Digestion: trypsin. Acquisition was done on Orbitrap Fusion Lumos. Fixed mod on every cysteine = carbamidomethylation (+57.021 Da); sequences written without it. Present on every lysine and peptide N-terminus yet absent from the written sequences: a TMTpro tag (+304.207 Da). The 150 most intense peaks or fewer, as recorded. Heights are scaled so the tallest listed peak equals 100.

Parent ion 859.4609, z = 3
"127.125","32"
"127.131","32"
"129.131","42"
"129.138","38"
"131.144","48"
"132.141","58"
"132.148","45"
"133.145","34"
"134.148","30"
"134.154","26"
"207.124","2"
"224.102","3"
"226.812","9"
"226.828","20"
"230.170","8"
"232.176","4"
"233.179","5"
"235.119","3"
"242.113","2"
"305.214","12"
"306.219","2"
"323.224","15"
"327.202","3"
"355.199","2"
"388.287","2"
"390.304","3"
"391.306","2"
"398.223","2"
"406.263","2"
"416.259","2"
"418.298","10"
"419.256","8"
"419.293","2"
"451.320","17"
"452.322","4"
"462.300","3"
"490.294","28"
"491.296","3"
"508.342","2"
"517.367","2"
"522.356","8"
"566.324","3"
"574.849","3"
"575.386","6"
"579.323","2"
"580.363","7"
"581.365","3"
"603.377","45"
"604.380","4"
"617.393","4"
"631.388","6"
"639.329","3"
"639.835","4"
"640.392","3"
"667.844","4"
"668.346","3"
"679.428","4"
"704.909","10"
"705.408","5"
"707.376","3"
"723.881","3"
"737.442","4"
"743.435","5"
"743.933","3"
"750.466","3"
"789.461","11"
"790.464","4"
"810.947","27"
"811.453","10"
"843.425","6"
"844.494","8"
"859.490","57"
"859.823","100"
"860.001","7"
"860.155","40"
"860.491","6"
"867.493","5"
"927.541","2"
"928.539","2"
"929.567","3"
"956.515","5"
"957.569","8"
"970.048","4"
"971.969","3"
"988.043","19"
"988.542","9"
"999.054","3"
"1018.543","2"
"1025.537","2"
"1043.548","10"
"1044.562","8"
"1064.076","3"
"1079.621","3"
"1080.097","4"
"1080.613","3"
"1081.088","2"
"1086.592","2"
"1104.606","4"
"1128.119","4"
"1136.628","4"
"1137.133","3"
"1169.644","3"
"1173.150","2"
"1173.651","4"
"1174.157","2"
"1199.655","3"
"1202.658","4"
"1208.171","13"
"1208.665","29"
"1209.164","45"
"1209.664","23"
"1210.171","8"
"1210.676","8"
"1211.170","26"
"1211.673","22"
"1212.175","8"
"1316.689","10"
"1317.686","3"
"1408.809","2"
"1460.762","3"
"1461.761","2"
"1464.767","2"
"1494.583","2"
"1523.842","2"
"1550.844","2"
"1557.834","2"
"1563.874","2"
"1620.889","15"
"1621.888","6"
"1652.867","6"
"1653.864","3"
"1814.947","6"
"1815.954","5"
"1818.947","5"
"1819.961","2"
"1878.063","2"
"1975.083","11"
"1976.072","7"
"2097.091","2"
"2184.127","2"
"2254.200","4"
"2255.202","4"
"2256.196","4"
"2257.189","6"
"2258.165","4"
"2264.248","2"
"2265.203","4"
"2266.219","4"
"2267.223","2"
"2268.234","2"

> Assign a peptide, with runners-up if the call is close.
1) FNYNLSPHGYTIDDIAK: 0.98

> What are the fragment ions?
| m/z | ion |
|---|---|
| 127.125 | reporter ion |
| 127.131 | reporter ion |
| 129.131 | reporter ion |
| 129.138 | reporter ion |
| 131.144 | reporter ion |
| 132.141 | reporter ion |
| 132.148 | reporter ion |
| 133.145 | reporter ion |
| 134.148 | reporter ion |
| 134.154 | reporter ion |
| 305.214 | intact tag |
| 306.219 | intact tag 13C |
| 451.320 | y1 |
| 452.322 | y1 13C |
| 522.356 | y2 |
| 566.324 | b2 |
| 639.329 | b8 2+ |
| 639.835 | b8 2+ 13C |
| 667.844 | b9 2+ |
| 668.346 | b9 2+ 13C |
| 750.466 | y4 |
| 843.425 | b4 |
| 956.515 | b5 |
| 1025.537 | b6-H2O |
| 1043.548 | b6 |
| 1079.621 | y7 |

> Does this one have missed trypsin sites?
Zero missed sites.